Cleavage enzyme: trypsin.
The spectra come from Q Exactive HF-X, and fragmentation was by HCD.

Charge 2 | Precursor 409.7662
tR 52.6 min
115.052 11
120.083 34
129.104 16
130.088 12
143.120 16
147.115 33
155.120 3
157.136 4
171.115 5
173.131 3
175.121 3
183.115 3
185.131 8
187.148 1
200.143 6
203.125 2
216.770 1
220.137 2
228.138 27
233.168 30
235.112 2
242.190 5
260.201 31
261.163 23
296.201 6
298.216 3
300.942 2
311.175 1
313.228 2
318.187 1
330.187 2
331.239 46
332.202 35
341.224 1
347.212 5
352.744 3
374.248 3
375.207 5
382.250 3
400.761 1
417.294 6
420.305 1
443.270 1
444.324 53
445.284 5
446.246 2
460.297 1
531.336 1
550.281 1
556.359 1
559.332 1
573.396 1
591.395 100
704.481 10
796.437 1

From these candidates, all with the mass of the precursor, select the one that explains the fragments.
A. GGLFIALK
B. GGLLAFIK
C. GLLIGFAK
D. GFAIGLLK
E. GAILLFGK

A

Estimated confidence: very high, 99%
Peaks accounted for: [(115.052, "b2"), (120.083, "immonium F"), (129.104, "y1-H2O"), (130.088, "y1-NH3"), (143.120, "internal GL-CO"), (147.115, "y1"), (157.136, "internal IA-CO"), (171.115, "internal GL"), (185.131, "internal IA"), (200.143, "a3"), (228.138, "b3"), (233.168, "internal LF-CO"), (242.190, "y2-H2O"), (260.201, "y2"), (261.163, "internal LF"), (296.201, "y5^2+"), (298.216, "internal IAL"), (313.228, "y3-H2O"), (318.187, "internal GLF"), (331.239, "y3"), (332.202, "internal FIA"), (347.212, "a4"), (352.744, "y6^2+"), (374.248, "internal LFI"), (375.207, "b4"), (400.761, "parent-H2O^2+"), (444.324, "y4"), (445.284, "internal LFIA"), (531.336, "a6"), (559.332, "b6"), (591.395, "y5"), (704.481, "y6")]